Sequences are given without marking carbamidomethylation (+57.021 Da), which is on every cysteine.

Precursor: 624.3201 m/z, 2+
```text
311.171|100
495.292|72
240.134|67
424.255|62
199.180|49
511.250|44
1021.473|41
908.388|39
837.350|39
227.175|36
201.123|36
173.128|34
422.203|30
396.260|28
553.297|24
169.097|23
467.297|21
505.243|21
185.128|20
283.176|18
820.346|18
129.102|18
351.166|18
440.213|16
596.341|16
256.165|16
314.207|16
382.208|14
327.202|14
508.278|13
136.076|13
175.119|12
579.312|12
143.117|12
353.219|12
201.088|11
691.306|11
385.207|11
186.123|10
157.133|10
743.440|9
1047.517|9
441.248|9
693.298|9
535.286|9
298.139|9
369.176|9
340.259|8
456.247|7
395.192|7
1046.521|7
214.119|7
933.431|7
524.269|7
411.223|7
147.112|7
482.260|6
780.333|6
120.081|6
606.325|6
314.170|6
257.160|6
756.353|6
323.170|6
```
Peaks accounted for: 175.12 is y1, 199.18 is a2, 227.18 is b2, 340.26 is b3, 693.30 is y6, 780.33 is y7, 837.35 is y8, 908.39 is y9, 1021.47 is y10
Candidate: LILAGSGCEATR
Probability: 90%
PTMs: only the fixed ones
Chemical formula: C51H90N16O18S
Error: -6.7 ppm
Bonds covered: 6 of 11
Source protein: 4-hydroxy-2-oxoglutarate aldolase, mitochondrial (hoga1, A0A2B4SGJ5)
Position in protein: 76-87
Protein's organism: Stylophora pistillata
Measured neutral mass: 1246.626 Da
Order taken from the database: G7-T11

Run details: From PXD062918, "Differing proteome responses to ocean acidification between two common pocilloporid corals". The sample originates from Stylophora pistillata. Recorded for this sample: material: whole body tissue; treatment: seawater pCO2 ~940 ppm; time: 62 days; medium: seawater at 28 C; method: Q Exactive HF, label-free. The sample was digested using trypsin. Method used for fragmentation: HCD.